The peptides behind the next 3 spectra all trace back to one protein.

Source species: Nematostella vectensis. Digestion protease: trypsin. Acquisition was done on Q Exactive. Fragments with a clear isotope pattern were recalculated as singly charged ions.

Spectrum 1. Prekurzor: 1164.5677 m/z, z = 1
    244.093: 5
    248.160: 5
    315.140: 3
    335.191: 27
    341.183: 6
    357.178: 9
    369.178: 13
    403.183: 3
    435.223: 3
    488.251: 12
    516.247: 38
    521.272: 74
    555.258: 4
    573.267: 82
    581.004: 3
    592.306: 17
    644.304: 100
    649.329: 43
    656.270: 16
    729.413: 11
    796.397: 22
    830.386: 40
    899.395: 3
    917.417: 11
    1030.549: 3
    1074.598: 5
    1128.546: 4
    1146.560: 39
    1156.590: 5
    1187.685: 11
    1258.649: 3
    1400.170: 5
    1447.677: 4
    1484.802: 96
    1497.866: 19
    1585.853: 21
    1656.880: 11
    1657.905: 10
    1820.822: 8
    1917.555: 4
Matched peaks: 248.160 y2, 335.191 y3, 521.272 y4, 592.306 y5, 649.329 y6, 796.397 y7, 369.178 b4, 516.247 b5, 573.267 b6, 644.304 b7, 830.386 b8, 917.417 b9, 555.258 b6-H2O, 899.395 b9-H2O, 341.183 a4, 488.251 a5, 1146.560 p-H2O
Peptide call: (-17.03)-QGSLFGAWSTK (99%)

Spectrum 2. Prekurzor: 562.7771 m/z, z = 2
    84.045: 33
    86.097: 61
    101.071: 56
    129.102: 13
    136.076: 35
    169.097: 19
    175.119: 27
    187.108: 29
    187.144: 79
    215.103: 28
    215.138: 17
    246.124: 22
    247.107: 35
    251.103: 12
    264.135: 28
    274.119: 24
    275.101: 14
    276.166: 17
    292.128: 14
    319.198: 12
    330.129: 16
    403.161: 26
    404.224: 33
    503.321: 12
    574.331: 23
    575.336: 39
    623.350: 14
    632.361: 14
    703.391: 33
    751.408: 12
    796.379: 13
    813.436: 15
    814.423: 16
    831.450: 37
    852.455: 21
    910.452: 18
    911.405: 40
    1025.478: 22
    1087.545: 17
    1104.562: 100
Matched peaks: 319.198 y3, 503.321 y5, 632.361 y6, 910.452 y8, 1025.478 y9, 215.103 b2, 330.129 b3, 129.102 y1-H2O, 187.108 a2, 84.045 E-H2O immonium, 86.097 L/I immonium, 136.076 Y immonium
Peptide call: VDDYEALATK (99%)

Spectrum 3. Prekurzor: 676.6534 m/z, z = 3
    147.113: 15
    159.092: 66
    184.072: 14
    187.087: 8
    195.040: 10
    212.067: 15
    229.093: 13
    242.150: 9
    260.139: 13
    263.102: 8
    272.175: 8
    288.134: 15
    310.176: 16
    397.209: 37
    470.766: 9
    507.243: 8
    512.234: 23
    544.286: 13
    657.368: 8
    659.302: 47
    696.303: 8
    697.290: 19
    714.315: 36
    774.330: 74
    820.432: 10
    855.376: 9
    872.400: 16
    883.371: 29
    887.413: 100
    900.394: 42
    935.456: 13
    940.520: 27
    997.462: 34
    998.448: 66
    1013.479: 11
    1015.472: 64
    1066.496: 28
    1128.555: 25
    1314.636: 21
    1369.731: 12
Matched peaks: 147.113 y1, 310.176 y2, 397.209 y3, 512.234 y4, 659.302 y5, 774.330 y6, 887.413 y7, 1015.472 y8, 1128.555 y9, 1314.636 y10, 229.093 b2, 714.315 b6, 900.394 b7, 1013.479 b8, 507.243 b8++, 997.462 y8-H2O, 998.448 y8-NH3, 212.067 b2-NH3, 696.303 b6-H2O, 697.290 b6-NH3, 883.371 b7-NH3, 872.400 a7, 242.150 internal LQ, 263.102 internal DF, 159.092 W immonium
Peptide call: NNDNKQWLQLDFDSYK (99%)

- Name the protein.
  Uncharacterized protein (NEMVEDRAFT_v1g247592, A7SV43).

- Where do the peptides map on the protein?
  QGSLFGAWSTK (690-700), NNDNKQWLQLDFDSYK (1018-1033), VDDYEALATK (1298-1307).

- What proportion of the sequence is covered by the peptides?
  The sequence coverage is 37 of 1323 residues, equal to 3%.